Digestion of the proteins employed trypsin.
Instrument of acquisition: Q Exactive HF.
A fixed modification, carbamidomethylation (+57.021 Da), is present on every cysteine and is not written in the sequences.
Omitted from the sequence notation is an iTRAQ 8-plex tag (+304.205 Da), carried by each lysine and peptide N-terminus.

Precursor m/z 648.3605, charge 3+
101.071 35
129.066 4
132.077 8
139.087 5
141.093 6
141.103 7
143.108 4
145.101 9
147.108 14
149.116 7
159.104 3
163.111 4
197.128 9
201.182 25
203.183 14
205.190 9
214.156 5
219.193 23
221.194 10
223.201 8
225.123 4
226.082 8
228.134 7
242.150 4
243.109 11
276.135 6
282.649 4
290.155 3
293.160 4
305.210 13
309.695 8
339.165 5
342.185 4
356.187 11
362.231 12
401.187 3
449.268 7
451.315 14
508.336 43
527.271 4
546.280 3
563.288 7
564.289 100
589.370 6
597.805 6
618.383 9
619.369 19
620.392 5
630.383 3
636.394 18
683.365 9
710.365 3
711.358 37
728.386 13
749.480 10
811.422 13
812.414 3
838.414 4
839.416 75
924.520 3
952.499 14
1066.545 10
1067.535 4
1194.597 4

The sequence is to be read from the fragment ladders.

At charge 3+, a precursor m/z of 648.3605 gives a neutral mass of 1942.060 Da.

y ladder, starting at 19.018 for water plus a proton, read from the C-terminus:
y1 451.315: +432.297 = K(+304.21)
y2 508.336: +57.021 = G
y3 636.394: +128.058 = Q
y4 749.480: +113.086 = L/I
Difference between MH+ and the last y ion: 1193.59 = unidentified residues

Start at 1.007 (a proton) and follow the b series from the N-terminus:
b1 362.231: +361.224 = G with the terminal +304.21
b2 449.268: +87.037 = S
b3 564.289: +115.021 = D
b4 711.358: +147.069 = F
b5 839.416: +128.058 = Q
b6 952.499: +113.083 = L/I
b7 1066.545: +114.046 = N
b8 1194.597: +128.052 = Q

The matched peptide is GSDFQLNQLQGK, calculated mass 1942.073 Da. Caveat: nothing in these steps tells L from I.

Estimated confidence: very high, 99%
Fragment assignments: 101.071 imm. Q | 214.156 internal-QL-CO | 228.134 internal-LN | 242.150 internal-QL | 243.109 internal-NQ | 276.135 internal-FQ | 305.210 whole tag | 362.231 b1 | 449.268 b2 | 451.315 y1 | 508.336 y2 | 546.280 b3-H2O | 564.289 b3 | 618.383 y3-H2O | 619.369 y3-NH3 | 636.394 y3 | 683.365 a4 | 711.358 b4 | 749.480 y4 | 811.422 a5 | 839.416 b5 | 952.499 b6 | 1066.545 b7 | 1194.597 b8